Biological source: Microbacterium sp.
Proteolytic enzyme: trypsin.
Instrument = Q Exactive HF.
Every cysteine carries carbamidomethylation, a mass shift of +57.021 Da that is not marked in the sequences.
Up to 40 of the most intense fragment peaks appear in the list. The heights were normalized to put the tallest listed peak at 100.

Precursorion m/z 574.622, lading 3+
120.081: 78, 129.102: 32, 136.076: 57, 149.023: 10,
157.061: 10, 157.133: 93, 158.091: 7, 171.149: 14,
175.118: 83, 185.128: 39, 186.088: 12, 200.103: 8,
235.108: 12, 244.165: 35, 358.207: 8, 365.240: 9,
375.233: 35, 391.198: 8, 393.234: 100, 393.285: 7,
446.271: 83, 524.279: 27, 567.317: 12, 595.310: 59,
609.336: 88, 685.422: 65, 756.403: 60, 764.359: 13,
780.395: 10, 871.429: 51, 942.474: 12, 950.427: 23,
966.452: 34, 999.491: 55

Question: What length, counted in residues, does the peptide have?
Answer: The peptide has 15 residues.

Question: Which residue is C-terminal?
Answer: Arginine, symbol R.

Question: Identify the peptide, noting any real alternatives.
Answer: RVHMAQGADFYASLR (0.99)

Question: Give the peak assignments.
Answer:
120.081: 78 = b2-NH3(2+), 129.102: 32 = ?, 136.076: 57 = imm. Y, 149.023: 10 = ?,
157.061: 10 = ?, 157.133: 93 = ?, 158.091: 7 = y1-NH3, 171.149: 14 = ?,
175.118: 83 = y1, 185.128: 39 = ?, 186.088: 12 = internal-QG, 200.103: 8 = internal-AQ,
235.108: 12 = internal-YA, 244.165: 35 = ?, 358.207: 8 = y3-NH3, 365.240: 9 = a3,
375.233: 35 = y3, 391.198: 8 = ?, 393.234: 100 = b3, 393.285: 7 = ?,
446.271: 83 = y4, 524.279: 27 = b4, 567.317: 12 = a5, 595.310: 59 = b5,
609.336: 88 = y5, 685.422: 65 = ?, 756.403: 60 = y6, 764.359: 13 = ?,
780.395: 10 = b7, 871.429: 51 = y7, 942.474: 12 = y8, 950.427: 23 = ?,
966.452: 34 = b9, 999.491: 55 = y9